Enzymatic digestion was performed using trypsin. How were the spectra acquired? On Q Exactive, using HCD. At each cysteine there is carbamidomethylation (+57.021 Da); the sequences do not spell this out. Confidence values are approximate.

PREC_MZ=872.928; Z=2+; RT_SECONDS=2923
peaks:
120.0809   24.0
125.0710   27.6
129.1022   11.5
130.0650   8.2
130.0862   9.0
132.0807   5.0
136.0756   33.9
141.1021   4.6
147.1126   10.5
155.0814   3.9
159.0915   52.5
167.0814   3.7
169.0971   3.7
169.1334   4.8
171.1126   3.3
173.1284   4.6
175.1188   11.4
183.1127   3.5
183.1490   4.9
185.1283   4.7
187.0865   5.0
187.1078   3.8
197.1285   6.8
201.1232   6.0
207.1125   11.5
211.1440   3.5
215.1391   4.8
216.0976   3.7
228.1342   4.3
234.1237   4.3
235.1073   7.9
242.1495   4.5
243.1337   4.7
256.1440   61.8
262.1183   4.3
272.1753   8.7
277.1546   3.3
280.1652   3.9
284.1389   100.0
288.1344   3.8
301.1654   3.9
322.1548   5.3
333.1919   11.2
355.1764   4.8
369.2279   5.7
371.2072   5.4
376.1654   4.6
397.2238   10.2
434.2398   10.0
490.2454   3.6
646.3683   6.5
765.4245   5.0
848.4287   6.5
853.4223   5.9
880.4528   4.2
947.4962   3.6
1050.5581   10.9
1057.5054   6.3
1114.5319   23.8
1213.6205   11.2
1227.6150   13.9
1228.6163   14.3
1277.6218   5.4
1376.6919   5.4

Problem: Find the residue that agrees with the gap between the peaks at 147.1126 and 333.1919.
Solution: It works out to 186.0793, which fits tryptophan (W) (residue mass 186.0793).

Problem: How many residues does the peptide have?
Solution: The peptide has 15 residues.

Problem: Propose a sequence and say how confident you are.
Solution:
#1 YAPWIGGFGTNFTWK, very high, 99%

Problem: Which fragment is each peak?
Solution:
y1	147.11
y2	333.19
y3	434.24
y7	853.42
y9	1057.51
y10	1114.53
y11	1227.62
b2	235.11
y1-H2O	129.10
y1-NH3	130.09
a2	207.11
internal IGG	228.13
internal GGF	262.12
internal APW	355.18
internal PWI	397.22
Imm-F	120.08
Imm-Y	136.08
Imm-W	159.09
y11 13C	1228.62

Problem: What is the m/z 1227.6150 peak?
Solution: Peak m/z 1227.6150 -> y11: the last 11 residues (IGGFGTNFTWK), charge 1+.